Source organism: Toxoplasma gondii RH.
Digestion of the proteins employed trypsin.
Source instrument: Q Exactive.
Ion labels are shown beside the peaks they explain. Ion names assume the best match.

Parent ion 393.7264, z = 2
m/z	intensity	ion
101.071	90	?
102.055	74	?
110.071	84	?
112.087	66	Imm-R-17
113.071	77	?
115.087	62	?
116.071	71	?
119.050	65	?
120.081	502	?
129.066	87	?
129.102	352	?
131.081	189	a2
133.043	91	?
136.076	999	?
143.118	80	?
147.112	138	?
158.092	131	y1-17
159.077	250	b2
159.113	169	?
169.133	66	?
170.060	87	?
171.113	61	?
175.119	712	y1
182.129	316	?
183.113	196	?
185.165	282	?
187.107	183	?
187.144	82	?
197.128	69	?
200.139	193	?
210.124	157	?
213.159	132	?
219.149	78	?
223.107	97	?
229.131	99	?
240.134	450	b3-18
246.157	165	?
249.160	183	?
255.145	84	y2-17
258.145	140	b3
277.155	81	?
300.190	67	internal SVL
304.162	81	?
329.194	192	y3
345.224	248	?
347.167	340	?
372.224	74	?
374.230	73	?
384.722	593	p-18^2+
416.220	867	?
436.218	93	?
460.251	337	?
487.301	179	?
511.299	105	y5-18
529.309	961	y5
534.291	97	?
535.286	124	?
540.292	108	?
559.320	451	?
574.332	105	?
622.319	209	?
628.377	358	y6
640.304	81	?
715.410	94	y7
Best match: ASVLSGPR
Confidence: very strong, 99%
Modified residues: none
Elemental formula: C33H59N11O11
Monoisotopic mass: 785.4396 Da
Error: -1.7 ppm
Explained intensity: 33%
Backbone bonds with an ion: 5 of 7
Protein match: Nuclear factor NF4 (BN1205_043690, B9Q033)
Residues: 213-220
Observed mass: 785.438 Da
Stretches of unproven order: L4-S5, G6-P7